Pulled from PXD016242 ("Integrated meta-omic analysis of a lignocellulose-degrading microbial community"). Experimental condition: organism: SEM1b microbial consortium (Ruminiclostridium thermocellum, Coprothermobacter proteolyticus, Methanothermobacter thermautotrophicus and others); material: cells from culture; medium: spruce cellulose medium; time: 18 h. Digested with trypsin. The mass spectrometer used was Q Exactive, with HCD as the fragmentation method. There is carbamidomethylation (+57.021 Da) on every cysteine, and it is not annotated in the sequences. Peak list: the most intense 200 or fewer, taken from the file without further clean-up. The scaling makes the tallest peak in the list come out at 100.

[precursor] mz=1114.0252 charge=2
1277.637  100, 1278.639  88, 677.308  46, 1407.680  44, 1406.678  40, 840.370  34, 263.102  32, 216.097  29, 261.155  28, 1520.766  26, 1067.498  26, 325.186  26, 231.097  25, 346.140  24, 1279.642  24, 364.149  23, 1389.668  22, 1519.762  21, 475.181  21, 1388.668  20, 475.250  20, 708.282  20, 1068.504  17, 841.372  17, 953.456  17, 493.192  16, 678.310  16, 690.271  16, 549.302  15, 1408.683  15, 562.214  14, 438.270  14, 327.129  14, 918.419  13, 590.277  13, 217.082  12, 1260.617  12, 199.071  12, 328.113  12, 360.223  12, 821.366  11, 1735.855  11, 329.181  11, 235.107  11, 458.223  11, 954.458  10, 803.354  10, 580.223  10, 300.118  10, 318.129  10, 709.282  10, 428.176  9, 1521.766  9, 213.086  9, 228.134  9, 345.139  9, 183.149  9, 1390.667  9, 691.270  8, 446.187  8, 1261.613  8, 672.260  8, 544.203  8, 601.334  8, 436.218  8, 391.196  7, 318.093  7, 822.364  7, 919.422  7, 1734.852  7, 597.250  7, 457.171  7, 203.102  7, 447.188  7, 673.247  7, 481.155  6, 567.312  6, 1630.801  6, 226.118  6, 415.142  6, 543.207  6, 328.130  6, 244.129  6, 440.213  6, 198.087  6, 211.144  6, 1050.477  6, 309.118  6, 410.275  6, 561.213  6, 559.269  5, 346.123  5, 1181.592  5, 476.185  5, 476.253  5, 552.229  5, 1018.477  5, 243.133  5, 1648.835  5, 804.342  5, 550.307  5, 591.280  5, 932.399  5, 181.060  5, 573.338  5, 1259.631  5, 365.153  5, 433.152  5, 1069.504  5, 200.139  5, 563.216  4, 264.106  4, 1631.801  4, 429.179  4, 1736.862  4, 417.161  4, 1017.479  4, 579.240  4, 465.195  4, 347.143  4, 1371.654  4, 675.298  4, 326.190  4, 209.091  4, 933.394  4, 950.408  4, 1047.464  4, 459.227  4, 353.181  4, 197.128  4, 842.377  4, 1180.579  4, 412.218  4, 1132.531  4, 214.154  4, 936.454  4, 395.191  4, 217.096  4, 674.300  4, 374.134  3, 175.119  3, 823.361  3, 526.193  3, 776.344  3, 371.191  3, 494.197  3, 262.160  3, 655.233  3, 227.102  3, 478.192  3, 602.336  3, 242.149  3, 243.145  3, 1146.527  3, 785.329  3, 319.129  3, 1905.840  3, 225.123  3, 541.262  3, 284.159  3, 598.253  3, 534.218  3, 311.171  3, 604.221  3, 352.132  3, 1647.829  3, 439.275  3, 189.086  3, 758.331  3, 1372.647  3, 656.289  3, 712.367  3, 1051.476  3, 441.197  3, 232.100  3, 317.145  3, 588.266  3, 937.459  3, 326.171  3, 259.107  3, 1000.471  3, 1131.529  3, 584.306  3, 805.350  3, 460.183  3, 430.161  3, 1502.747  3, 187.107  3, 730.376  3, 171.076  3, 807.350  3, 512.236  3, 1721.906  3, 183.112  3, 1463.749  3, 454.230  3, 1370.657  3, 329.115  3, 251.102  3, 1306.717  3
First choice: FDTESQIEPINLYSDDVNK
Est. probability: 99%
Could also be: -
Modified residues: none | Monoisotopic mass: 2226.0328 Da | Error: +1.4 ppm | Bond coverage: 16 of 18 | Source protein: Flagellar hook protein FlgE (Cthe_0474, A3DCN3) | Location: 154-172 | Taxon: Acetivibrio thermocellus | Residues the ladder does not order: F1-D2, N18-K19
Peak labels: 183.149: int(PI-CO); 189.086: int(DT-CO); 198.087: int(SQ-H2O); 199.071: int(DT-H2O); 200.139: int(IN-CO); 203.102: int(TE-CO); 209.091: int(EP-H2O); 211.144: int(PI); 213.086: int(TE-H2O); 214.154: int(QI-CO); 216.097: int(SQ); 217.082: int(DT); 225.123: int(IE-H2O); 227.102: int(EP); 228.134: int(IN); 231.097: int(TE); 232.100: int(TE) iso1; 235.107: a2; 242.149: int(QI); 243.133: int(IE); 243.145: y2-H2O; 244.129: y2-NH3; 251.102: int(YS); 261.155: y2; 262.160: y2 iso1; 263.102: b2; 264.106: b2 iso1; 300.118: int(TES-H2O); 311.171: int(SQI-H2O); 318.093: int(SDD); 318.129: int(TES); 319.129: int(TES) iso1; 325.186: int(PIN); 326.190: int(PIN) iso1; 327.129: int(ESQ-H2O); 328.113: int(DTE-H2O); 328.130: int(ESQ-H2O) iso1; 329.115: int(DTE-H2O) iso1; 329.181: int(SQI); 345.139: int(ESQ); 346.123: int(DTE); 346.140: b3-H2O; 347.143: b3-H2O iso1; 353.181: int(QIE-H2O); 360.223: y3; 364.149: b3; 365.153: b3 iso1; 371.191: int(QIE); 391.196: int(NLY); 417.161: int(SDDV); 433.152: int(DTES); 438.270: int(PINL); 439.275: int(PINL) iso1; 446.187: int(TESQ); 454.230: int(EPIN); 458.223: y4-NH3; 459.227: y4-NH3 iso1; 465.195: a4; 475.181: b4-H2O; 475.250: y4; 476.185: b4-H2O iso1; 476.253: y4 iso1; 481.155: int(YSDD); 493.192: b4; 494.197: b4 iso1; 552.229: a5; 562.214: b5-H2O; 563.216: b5-H2O iso1; 580.223: b5; 590.277: y5; 591.280: y5 iso1; 601.334: int(PINLY); 602.336: int(PINLY) iso1; 677.308: y6; 678.310: y6 iso1; 690.271: b6-H2O; 691.270: b6-H2O iso1; 708.282: b6; 709.282: b6 iso1; 803.354: b7-H2O; 804.342: b7-NH3; 805.350: b7-NH3 iso1; 821.366: b7; 822.364: b7 iso1; 823.361: b7 iso2; 840.370: y7; 841.372: y7 iso1; 842.377: y7 iso2; 932.399: b8-H2O; 933.394: b8-H2O iso1; 950.408: b8; 953.456: y8; 954.458: y8 iso1; 1047.464: b9; 1050.477: y9-NH3; 1051.476: y9-NH3 iso1; 1067.498: y9; 1068.504: y9 iso1; 1069.504: y9 iso2; 1180.579: y10; 1259.631: y11-H2O; 1260.617: y11-NH3; 1261.613: y11-NH3 iso1; 1277.637: y11; 1278.639: y11 iso1; 1279.642: y11 iso2; 1388.668: y12-H2O; 1389.668: y12-H2O iso1; 1390.667: y12-H2O iso2; 1406.678: y12; 1407.680: y12 iso1; 1408.683: y12 iso2; 1502.747: y13-NH3; 1519.762: y13; 1520.766: y13 iso1; 1521.766: y13 iso2; 1630.801: y14-NH3; 1631.801: y14-NH3 iso1; 1647.829: y14; 1648.835: y14 iso1; 1734.852: y15; 1735.855: y15 iso1; 1736.862: y15 iso2